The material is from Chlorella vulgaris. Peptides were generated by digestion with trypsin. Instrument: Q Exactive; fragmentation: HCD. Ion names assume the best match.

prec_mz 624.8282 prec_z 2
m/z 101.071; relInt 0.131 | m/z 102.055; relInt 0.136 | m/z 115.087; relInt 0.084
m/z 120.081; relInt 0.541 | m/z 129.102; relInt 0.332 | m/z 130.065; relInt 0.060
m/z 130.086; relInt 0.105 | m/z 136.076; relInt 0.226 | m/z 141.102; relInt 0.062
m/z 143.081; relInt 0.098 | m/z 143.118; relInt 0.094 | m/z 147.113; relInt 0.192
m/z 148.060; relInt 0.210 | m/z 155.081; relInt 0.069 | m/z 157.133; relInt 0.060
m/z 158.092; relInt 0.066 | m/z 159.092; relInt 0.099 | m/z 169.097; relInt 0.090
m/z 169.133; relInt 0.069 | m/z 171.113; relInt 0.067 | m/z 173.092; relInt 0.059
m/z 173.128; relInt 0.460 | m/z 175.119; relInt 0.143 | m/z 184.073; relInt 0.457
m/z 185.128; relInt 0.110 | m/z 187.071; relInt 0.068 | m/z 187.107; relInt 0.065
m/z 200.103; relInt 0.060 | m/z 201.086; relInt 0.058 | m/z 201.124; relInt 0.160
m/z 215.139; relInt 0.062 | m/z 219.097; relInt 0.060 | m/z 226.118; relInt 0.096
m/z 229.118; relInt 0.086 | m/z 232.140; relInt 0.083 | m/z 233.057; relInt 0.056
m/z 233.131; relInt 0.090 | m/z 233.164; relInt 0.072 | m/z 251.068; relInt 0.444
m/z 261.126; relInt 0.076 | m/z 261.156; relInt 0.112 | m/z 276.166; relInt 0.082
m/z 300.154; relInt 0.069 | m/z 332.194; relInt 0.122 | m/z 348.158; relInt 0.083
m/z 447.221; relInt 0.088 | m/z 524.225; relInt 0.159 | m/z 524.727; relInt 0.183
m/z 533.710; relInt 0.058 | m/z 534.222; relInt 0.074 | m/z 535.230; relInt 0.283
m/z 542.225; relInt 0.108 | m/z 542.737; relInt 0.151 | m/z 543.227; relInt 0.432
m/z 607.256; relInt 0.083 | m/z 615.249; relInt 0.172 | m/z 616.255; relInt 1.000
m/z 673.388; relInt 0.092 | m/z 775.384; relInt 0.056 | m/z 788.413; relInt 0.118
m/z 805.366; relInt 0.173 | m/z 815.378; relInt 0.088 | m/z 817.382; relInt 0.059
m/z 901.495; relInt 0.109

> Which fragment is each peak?
y1	147.113
y2	261.156
y3	332.194
y4	447.221
y6	673.388
y7	788.413
y8	901.495
b2	201.124
b3	348.158
y1-H2O	129.102
y1-NH3	130.086
a2	173.128

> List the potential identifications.
SLM[+15.9949]LDLLDANK [very strong]

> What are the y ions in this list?
y1, y2, y3, y4, y6, y7 and y8.

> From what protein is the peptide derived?
Glucose-1-phosphate adenylyltransferase (D9Q98_005307, A0A9D4YWS1), residues 300 to 310.